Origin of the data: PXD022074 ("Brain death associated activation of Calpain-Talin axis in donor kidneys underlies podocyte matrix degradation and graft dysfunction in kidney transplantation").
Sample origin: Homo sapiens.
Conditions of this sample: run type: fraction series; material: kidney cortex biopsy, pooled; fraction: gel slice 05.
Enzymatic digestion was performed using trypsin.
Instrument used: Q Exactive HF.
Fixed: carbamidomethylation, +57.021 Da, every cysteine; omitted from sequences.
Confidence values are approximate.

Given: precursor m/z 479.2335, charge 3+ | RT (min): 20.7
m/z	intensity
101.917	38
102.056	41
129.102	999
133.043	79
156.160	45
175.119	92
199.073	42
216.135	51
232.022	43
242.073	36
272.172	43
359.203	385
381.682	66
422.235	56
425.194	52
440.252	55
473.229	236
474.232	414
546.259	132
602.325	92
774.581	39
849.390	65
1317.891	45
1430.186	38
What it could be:
- ESKLESCKDSPR, high, 99%
Molecular formula: C57H98N18O23S | Theoretical neutral mass: 1434.6773 Da | Error: +1.0 ppm | Protein: Myosin light chain kinase, smooth muscle (MYLK, Q15746) | Protein positions: 319-330 | Stretches of unproven order: E1-K3, L4-E5
Fragment assignments: 175.119: y1, 272.172: y2, 359.203: y3, 474.232: y4, 602.325: y5, 381.682: y6²⁺, 849.390: y7, 425.194: y7²⁺, 546.259: y9²⁺, 199.073: b2-H2O, 440.252: b4-H2O, 102.056: a1, 473.229: parent-H2O³⁺, 216.135: int. SK, 133.043: C(cam) immonium